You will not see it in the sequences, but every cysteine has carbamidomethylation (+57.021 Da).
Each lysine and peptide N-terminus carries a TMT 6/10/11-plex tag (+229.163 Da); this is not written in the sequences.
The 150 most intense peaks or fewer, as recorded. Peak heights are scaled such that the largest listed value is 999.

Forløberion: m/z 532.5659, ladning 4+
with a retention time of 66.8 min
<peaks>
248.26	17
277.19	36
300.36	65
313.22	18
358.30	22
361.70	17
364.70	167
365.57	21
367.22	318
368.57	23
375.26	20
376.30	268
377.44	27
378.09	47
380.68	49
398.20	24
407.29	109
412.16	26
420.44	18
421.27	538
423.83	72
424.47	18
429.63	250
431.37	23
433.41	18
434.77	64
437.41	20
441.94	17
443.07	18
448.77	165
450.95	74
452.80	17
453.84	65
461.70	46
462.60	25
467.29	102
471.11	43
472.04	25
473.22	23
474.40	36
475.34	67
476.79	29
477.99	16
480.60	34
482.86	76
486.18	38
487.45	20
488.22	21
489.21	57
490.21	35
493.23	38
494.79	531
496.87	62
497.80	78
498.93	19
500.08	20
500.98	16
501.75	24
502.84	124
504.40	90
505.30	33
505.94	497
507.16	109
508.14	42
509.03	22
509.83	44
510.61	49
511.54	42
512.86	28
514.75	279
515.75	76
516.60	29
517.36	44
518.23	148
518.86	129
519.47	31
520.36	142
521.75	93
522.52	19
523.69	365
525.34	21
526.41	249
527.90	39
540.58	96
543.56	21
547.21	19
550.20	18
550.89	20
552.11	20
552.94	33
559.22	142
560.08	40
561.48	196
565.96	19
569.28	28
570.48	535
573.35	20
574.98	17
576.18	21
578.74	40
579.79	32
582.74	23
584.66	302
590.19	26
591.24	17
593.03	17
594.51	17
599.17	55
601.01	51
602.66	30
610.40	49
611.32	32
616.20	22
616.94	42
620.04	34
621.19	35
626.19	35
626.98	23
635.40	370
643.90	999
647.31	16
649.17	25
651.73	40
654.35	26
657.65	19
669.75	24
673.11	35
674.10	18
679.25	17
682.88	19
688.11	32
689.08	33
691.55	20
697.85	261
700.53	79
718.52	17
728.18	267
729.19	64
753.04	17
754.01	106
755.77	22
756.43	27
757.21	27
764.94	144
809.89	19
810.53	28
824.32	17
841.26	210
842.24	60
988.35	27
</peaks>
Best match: QLQEIFENYKK (very strong, 99%)
PTMs: only the fixed ones
Calculated monoisotopic mass: 2126.2344 Da
Error: +0.0 ppm
Intensity explained: 47%
Source protein: Nucleoprotein TPR (Tpr, F6ZDS4)
Residues: 748-758
Protein's organism: Mus musculus
Observed mass: 2126.234 Da
Order not shown by the fragments: Q1-L2
Annotation:
364.70	b4++
367.22	y2++
376.30	y1
377.44	y1 13C
421.27	b5++
429.63	y6+++
448.77	y3++
467.29	y7+++
471.11	b2
494.79	b6++
505.94	y4++
559.22	b7++
570.48	y5++
599.17	b3
643.90	y6++
697.85	b9++
728.18	b4
729.19	b4 13C
764.94	y8++
841.26	b5
842.24	b5 13C
988.35	b6

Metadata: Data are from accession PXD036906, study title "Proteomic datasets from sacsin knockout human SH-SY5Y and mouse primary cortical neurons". Sample organism: Mus musculus. Enzymatic digestion was performed using trypsin. Method used for fragmentation: CID. MS2 resolution: low (0.5 m/z tolerance).